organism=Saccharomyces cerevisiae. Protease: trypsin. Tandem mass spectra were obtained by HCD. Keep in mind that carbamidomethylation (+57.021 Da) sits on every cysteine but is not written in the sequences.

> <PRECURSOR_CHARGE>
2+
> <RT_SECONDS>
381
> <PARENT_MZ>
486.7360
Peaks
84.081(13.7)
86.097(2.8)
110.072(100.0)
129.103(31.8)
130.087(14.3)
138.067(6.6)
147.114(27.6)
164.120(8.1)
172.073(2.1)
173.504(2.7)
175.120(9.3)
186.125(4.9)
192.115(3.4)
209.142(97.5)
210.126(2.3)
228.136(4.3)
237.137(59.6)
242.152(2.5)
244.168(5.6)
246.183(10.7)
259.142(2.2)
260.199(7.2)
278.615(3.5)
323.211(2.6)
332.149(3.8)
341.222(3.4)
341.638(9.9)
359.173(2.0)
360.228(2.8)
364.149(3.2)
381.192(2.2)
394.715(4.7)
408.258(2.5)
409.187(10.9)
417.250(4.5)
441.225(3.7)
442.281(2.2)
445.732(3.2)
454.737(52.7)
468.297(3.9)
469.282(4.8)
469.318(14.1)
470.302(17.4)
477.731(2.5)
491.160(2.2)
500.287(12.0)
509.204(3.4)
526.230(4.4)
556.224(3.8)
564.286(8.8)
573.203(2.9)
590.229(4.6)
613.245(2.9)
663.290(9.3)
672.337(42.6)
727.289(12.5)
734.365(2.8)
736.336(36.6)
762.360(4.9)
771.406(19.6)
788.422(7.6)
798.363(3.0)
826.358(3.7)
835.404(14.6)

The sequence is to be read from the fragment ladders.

The 2+ precursor at m/z 486.7360 corresponds to a neutral mass of 971.457 Da.

y ions in order from the C-terminus, measured from water plus a proton (19.018):
y1 147.114: +128.096 = K
y2 246.183: +99.069 = V
y3 360.228: +114.045 = N
y4 417.250: +57.022 = G
y5 564.286: +147.036 = M(+15.99)
y7 736.336: +172.050 = tentatively D + G, order unknown
y8 835.404: +99.068 = V
Taking the last y ion from MH+ leaves 137.06 = H

b ladder, read from the N-terminal end, beginning with a proton (1.007):
b2 237.137: +236.130 = tentatively H + V, order unknown
b4 409.187: +172.050 = tentatively D + G, order unknown
b5 556.224: +147.037 = M(+15.99)
b6 613.245: +57.021 = G
b7 727.289: +114.044 = N
b8 826.358: +99.069 = V
Going from the last b ion to the whole peptide (MH+ minus water): 128.10 = K

Partial sequence: HV[172.050 Da]M(ox)GNVK.

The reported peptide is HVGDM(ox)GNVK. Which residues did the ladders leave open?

- GD: calculated 172.048, observed 172.050
Its calculated mass is 971.449 Da, and the precursor gives 971.457.

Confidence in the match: very high, 99%
Assigned peaks: [(110.072, "immonium H"), (209.142, "a2"), (237.137, "b2"), (454.737, "prec-CH4SO 2+"), (672.337, "y7-CH4SO"), (736.336, "y7"), (129.103, "y1-H2O"), (147.114, "y1"), (771.406, "y8-CH4SO"), (835.404, "y8"), (130.087, "y1-NH3"), (84.081, "immonium K-NH3"), (727.289, "b7"), (500.287, "y5-CH4SO"), (409.187, "b4"), (246.183, "y2"), (663.290, "b7-CH4SO"), (564.286, "y5"), (762.360, "b8-CH4SO"), (417.250, "y4"), (556.224, "b5"), (826.358, "b8"), (278.615, "b5 2+"), (364.149, "b7 2+"), (798.363, "a8"), (613.245, "b6"), (360.228, "y3"), (477.731, "prec-H2O 2+"), (381.192, "a4"), (172.073, "int. GN")]